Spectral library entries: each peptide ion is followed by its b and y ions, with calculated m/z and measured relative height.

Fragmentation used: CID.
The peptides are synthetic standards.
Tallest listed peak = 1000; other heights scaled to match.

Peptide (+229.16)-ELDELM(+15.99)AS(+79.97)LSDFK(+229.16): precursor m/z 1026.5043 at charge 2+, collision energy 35
359.213   50 b1
376.276   130 y1
472.297   50 b2
523.344   510 y2
538.765   30 y7(2+)
587.324   430 b3
638.371   60 y3
716.366   140 b4
725.403   120 y4
733.346   10 y10(2+)
829.450   150 b5
838.487   1000 y5
847.401   30 y12(2+)
976.486   230 b6
1005.486   110 y6
1047.523   100 b7
1076.523   30 y7
1223.558   30 y8
1327.605   10 b9
1336.642   20 y9
1414.637   20 b10
1465.685   90 y10
1529.664   130 b11
1676.733   30 b12
1693.796   20 y12

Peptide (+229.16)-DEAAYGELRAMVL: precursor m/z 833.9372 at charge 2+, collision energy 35
345.197   320 b1
474.240   310 b2
545.277   240 b3
589.349   140 y5
616.314   360 b4
617.817   320 b9(2+)
653.335   170 b10(2+)
661.842   30 y12(2+)
702.433   1000 y6
718.856   500 b11(2+)
768.390   730 b12(2+)
779.377   360 b5
836.399   100 b6
888.497   230 y8
965.441   890 b7
1051.560   270 y9
1078.525   120 b8
1122.598   240 y10
1193.635   330 y11
1234.627   10 b9
1305.664   30 b10
1322.677   270 y12
1436.704   30 b11

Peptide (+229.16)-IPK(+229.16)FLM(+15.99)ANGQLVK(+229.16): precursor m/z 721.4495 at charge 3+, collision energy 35
343.254   250 b1
376.276   750 y1
475.344   500 y2
529.362   250 b5(2+)
588.428   500 y3
602.880   250 b6(2+)
695.420   1000 b8(2+)
773.508   500 y5
787.960   250 b10(2+)
844.502   500 b11(2+)
894.036   500 b12(2+)
910.547   1000 y12(2+)

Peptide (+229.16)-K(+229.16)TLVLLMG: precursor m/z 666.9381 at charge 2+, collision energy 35
450.818   160 b4(2+)
507.360   580 b5(2+)
563.902   1000 b6(2+)
587.428   10 b1
629.422   400 b7(2+)
900.628   30 b4
1013.712   30 b5
1126.796   30 b6

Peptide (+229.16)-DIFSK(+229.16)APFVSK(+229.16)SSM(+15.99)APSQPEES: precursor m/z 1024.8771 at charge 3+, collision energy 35
345.197   40 b1
458.281   20 b2
461.188   190 y4
525.323   30 b5(2+)
560.842   120 b6(2+)
589.246   20 y5
605.350   20 b3
609.368   10 b7(2+)
682.903   50 b8(2+)
692.382   10 b4
732.437   70 b9(2+)
761.866   10 y12(2+)
773.331   160 y7
775.953   30 b10(2+)
844.368   250 y8
854.917   40 y14(2+)
954.582   80 b11(2+)
998.098   120 b12(2+)
1041.614   60 b13(2+)
1049.640   40 b5
1078.436   20 y10
1115.131   120 b14(2+)
1120.677   110 b6
1150.650   660 b15(2+)
1165.468   20 y11
1191.125   10 y18(2+)
1234.641   50 y19(2+)
1242.692   50 b17(2+)
1306.722   1000 b18(2+)
1308.175   570 y20(2+)
1364.798   70 b8
1419.769   20 b20(2+)
1463.866   40 b9
1609.758   20 y13
1952.947   10 y16

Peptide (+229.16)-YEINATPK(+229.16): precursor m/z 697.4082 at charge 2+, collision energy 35
376.276   140 y1
393.234   150 b1
473.328   1000 y2
522.276   450 b2
574.376   180 y3
635.360   260 b3
645.413   140 y4
749.403   210 b4
759.456   260 y5
820.440   250 b5
872.540   220 y6
921.488   510 b6
1001.583   130 y7
1018.541   10 b7

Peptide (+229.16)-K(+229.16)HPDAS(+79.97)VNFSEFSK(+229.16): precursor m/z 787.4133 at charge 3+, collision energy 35
294.218   30 b1(2+)
362.747   160 b2(2+)
376.276   100 y1
411.274   20 b3(2+)
463.308   120 y2
468.787   1000 b4(2+)
487.263   10 y6(2+)
504.306   170 b5(2+)
544.285   20 y7(2+)
587.428   150 b1
610.376   230 y3
637.339   30 b7(2+)
677.318   10 y9(2+)
694.360   210 b8(2+)
724.487   340 b2
739.419   460 y4
767.895   140 b9(2+)
770.350   120 y11(2+)
811.411   10 b10(2+)
818.877   80 y12(2+)
821.540   20 b3
826.451   390 y5
875.932   120 b11(2+)
887.406   60 y13(2+)
936.567   40 b4
949.466   90 b12(2+)
973.519   160 y6
992.982   20 b13(2+)
1007.604   30 b5
1087.562   230 y7
1186.631   130 y8
1353.629   20 y9
1424.666   90 y10
1539.693   20 y11
1636.746   20 y12

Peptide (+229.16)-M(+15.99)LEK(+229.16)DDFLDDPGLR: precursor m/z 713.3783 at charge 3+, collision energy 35
442.277   940 y4
546.312   60 b5(2+)
557.304   40 y5
603.826   120 b6(2+)
733.902   10 b8(2+)
760.401   20 y11(2+)
791.415   90 b9(2+)
848.929   1000 b10(2+)
925.966   10 b12(2+)
932.484   40 y8
1047.510   10 y9

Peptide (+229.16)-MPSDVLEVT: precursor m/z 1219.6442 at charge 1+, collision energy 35
361.211   30 b1
545.295   10 b3
660.322   320 b4
759.391   160 b5
859.441   60 y8
872.475   190 b6
1001.518   610 b7
1100.586   1000 b8

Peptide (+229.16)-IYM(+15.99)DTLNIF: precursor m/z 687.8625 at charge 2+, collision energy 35
279.170   286 y2
343.254   286 b1
607.345   143 y5
869.428   286 b5
982.512   429 b6
1096.555   1000 b7

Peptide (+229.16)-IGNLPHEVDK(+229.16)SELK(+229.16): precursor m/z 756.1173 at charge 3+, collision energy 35
343.254   90 b1
376.276   200 y1
400.276   30 b2
431.261   60 b6(2+)
489.360   110 y2
495.782   30 b7(2+)
514.319   160 b3
531.850   1000 y5(2+)
545.316   30 b8(2+)
589.363   80 y6(2+)
602.830   30 b9(2+)
618.402   40 y3
627.403   240 b4
638.897   280 y7(2+)
703.419   280 y8(2+)
705.434   170 y4
724.456   320 b5
771.948   100 y9(2+)
781.459   100 b10(2+)
820.475   660 y10(2+)
824.975   40 b11(2+)
861.514   80 b6
877.017   80 y11(2+)
889.496   170 b12(2+)
934.038   60 y12(2+)
946.038   160 b13(2+)
962.549   500 y13(2+)
990.557   110 b7
1062.692   80 y5
1089.625   30 b8
1177.719   40 y6
1204.652   260 b9
1276.788   30 y7
1405.830   10 y8